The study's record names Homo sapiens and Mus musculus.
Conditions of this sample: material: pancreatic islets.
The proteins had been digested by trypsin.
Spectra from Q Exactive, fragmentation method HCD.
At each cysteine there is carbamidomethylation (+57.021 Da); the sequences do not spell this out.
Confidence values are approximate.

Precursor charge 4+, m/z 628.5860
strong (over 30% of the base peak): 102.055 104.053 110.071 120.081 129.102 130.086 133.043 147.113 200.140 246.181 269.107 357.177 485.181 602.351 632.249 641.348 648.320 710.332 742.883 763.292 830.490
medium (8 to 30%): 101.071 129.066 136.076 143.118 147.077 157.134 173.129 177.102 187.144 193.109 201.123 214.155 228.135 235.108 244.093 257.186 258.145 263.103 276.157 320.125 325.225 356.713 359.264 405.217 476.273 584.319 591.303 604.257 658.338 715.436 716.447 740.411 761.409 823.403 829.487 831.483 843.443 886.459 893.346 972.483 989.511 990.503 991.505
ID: KPVVCGVSSLGIDHTSLLGDTVEK [fairly high, 90%]
Intensity explained: 36%
Bond coverage: 11 of 23
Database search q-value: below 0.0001
Neutral mass: 2510.315 Da
Residues whose order the peaks leave open: K1-V3, V4-C5, S8-L10, G11-L17, T21-V22
Peak assignments: imm. E (102.055) | imm. H (110.071) | y1-18 (129.102) | y1-17 (130.086) | imm. C(cam) (133.043) | y1 (147.113) | y2-18 (258.145) | y2 (276.157) | b3 (325.225) | b8-18(2+) (405.217) | y4 (476.273) | b5 (584.319) | y5 (591.303) | b6 (641.348) | y6 (648.320) | b7 (740.411) | y14(2+) (742.883) | y7 (761.409) | y17(2+) (886.459)
Probably co-isolated: HMSEFMECNLNELVK, 3+, precursor 627.62. Ions: y2 (246.181) | b2 (269.107) | y3 (359.264) | b4 (485.181) | y5 (602.351) | b5 (632.249) | y6 (715.436) | b6 (763.292) | y8 (989.511)